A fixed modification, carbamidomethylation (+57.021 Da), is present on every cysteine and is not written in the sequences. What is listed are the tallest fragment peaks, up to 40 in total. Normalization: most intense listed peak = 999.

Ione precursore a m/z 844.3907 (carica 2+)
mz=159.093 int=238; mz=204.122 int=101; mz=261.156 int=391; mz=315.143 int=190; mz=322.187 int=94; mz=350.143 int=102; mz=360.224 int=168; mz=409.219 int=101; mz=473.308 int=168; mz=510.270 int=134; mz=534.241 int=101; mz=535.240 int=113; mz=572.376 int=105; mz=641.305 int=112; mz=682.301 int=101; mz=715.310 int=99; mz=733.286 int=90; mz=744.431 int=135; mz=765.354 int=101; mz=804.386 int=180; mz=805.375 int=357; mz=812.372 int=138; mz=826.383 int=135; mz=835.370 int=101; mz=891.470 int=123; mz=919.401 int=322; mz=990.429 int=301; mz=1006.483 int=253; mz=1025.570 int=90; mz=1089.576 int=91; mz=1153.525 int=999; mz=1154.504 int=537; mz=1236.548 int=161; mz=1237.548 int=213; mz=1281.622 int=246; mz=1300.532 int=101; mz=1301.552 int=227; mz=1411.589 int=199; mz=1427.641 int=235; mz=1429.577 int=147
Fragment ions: 261.156 = y3 +GGK, 360.224 = y4 +V, 473.308 = y5 +L, 572.376 = y6 +V, 744.431 = y8 +GD, 891.470 = y9 +M(ox), 1006.483 = y10 +D, 1281.622 = y12 +QF, 641.305 = y12++, 535.240 = b4, 682.301 = b5 +F, 1427.641 = b12, 159.093 = Imm-W
Possible identities: {"GYWQFDM(ox)GDVLVGGK": "99%"}
Formula: C77H110N18O23S
Calculated monoisotopic mass: 1686.7712 Da
Observed mass: 1686.767 Da
Probable co-eluting peptide: SAVQM(ox)YADYMTSFR/2 at m/z 843.37, with 322.187 = y2, 409.219 = y3, 510.270 = y4, 919.401 = y7, 1300.532 = y10

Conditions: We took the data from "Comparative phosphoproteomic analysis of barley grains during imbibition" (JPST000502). The sample: organism: Hordeum vulgare; strain: Golden Promise; material: embryo; extract: phosphopeptide enrichment (HAMMOC, titania). Digestion of the proteins employed trypsin. Spectra from TripleTOF 5600.